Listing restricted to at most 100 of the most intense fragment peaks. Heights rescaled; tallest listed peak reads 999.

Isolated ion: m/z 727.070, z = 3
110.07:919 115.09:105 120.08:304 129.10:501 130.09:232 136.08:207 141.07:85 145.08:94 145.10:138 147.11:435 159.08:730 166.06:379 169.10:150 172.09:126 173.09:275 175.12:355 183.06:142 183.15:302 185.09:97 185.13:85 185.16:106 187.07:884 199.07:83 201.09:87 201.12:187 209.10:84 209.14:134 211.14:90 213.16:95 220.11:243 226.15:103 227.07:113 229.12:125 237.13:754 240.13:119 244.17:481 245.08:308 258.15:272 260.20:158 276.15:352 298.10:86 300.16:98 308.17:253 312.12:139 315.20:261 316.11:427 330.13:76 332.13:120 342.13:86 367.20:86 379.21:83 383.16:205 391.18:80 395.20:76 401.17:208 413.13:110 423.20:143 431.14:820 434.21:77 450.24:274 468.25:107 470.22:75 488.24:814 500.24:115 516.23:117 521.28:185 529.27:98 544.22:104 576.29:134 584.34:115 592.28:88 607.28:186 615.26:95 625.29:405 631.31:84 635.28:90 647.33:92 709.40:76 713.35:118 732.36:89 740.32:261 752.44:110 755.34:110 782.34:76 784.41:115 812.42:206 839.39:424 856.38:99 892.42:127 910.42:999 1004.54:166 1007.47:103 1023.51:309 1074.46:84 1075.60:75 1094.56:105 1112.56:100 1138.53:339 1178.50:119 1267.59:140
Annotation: 147.11 y1 +K, 244.17 y2 +P, 315.20 y3 +A, 237.13 b2 +VH, 308.17 b3 +A, 379.21 b4 +A, 450.24 b5 +A, 521.28 b6 +A, 812.42 b9 +PGH, 1112.56 b13, 784.41 b18++, 129.10 y1-H2O, 130.09 y1-NH3, 226.15 y2-H2O, 1094.56 b13-H2O, 209.14 a2, 240.13 internal AAP, 258.15 internal TGV, 300.16 internal LAD, 434.21 internal PGHAA, 110.07 imm(H)
Peptide call: VHAAAAPGHAATGVLADGALLAPK
Confidence in the match: good, 90%
PTMs: none
Elemental formula: C97H159N29O28
Monoisotopic mass: 2178.1909 Da
Intensity explained: 27%
Bond coverage: 11 of 23
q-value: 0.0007
From protein: LOW QUALITY PROTEIN: ral GTPase-activating protein subunit beta (LOC118274358, A0A9R0F647)
Protein positions: 1325-1348
Protein's organism: Spodoptera frugiperda

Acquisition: Organisms in this study: Spodoptera frugiperda and Trichoplusia ni. Sample conditions: strain: Sf21; material: cells; extract: tryptic peptides, high pH reversed-phase prefractionated; method: MaxQuant Andromeda peak list, HCD FTMS. The protease here was trypsin. Where isotope peaks gave a fragment's charge, it was converted to its singly charged m/z.